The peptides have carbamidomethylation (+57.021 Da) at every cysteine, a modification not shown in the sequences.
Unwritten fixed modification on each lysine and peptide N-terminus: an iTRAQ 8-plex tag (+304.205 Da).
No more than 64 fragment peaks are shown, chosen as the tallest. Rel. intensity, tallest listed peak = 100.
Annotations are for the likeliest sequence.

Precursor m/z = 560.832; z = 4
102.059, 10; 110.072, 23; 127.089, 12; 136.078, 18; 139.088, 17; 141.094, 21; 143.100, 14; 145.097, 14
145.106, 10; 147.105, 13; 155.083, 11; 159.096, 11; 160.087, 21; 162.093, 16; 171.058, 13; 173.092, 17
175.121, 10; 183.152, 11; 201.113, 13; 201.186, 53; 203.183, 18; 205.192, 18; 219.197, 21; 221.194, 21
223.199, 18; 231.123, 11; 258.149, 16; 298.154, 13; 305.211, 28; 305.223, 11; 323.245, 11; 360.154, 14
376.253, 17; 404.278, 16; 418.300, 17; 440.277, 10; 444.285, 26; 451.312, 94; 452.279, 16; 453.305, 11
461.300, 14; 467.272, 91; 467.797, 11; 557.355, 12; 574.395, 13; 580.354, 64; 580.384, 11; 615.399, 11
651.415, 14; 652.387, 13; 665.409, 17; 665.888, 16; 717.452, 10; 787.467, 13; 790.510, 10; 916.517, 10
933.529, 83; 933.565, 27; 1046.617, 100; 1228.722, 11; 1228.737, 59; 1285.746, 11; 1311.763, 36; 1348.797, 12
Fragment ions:
cleaved tag 305.211
internal PFD 360.154
y1+ 451.312
b5++ 467.272
b2+ 574.395
y2+ 580.354
b5-NH3+ 916.517
b5+ 933.529
b6+ 1046.617
b8-H2O+ 1228.722
Proposed peptide: RIPFDLLSTLEAEK
Estimated probability: 0.90
Next best: -
Theoretical neutral mass: 2239.3037 Da | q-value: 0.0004 | Organism: Mus musculus | Stretches of unproven order: R1-I2, P3-D5, L7-A12

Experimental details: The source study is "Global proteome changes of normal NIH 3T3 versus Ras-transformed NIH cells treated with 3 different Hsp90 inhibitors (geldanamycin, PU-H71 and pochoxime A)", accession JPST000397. Organism of origin: Mus musculus. The sample was digested using trypsin. These spectra were measured on TripleTOF 5600.